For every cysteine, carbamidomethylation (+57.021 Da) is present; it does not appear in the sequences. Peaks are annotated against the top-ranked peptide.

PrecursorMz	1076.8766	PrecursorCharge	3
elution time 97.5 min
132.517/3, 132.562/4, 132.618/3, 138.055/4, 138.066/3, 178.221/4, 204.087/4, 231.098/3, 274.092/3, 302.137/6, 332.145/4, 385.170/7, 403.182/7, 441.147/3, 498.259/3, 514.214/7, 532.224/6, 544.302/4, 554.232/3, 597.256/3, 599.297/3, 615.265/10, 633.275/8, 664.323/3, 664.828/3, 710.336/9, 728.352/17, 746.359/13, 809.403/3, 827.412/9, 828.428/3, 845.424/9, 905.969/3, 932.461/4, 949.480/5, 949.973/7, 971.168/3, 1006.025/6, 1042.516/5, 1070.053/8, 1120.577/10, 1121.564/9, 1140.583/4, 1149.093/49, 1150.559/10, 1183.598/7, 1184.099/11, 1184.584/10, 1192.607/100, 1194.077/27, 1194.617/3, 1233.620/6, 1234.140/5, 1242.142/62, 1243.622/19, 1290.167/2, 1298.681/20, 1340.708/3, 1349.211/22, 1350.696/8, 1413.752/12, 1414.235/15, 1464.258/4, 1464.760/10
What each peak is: internal-TE (231.098); b(3) (302.137); internal-TET (332.145); b(4)-H2O (385.170); b(4) (403.182); b(5)-H2O (514.214); b(5) (532.224); internal-EYNF (554.232); y(4) (599.297); b(6)-H2O (615.265); b(6) (633.275); y(11)++ (664.323); y(11)++ isotope (664.828); y(5)-H2O (710.336); b(7)-H2O (728.352); b(7) (746.359); b(8)-H2O (827.412); b(8) (845.424); y(15)++ (905.969); b(9) (932.461); y(16)++ (949.480); y(17)++ (1006.025); y(8) (1042.516); y(18)++ (1070.053); y(19)++ (1120.577); y(20)-NH3++ (1140.583); y(20)++ (1149.093); y(21)-H2O++ (1183.598); y(21)-NH3++ (1184.099); y(21)++ (1192.607); y(22)-NH3++ (1233.620); y(22)++ (1242.142); y(23)-NH3++ (1290.167); y(23)++ (1298.681); y(24)-NH3++ (1340.708); y(24)++ (1349.211); y(25)++ (1413.752); y(26)++ (1464.258); y(26)++ isotope (1464.760)
Proposed sequence: SDVTETLVSGTQLSQLIEGLDRGTEYNFR
Conf.: 0.99
Alternative assignments: nothing close
Mods: none
Formula: C138H222N38O51
Share of listed intensity explained: 74%

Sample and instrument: Proteolytic enzyme: trypsin. Acquired on Orbitrap Fusion Lumos with HCD.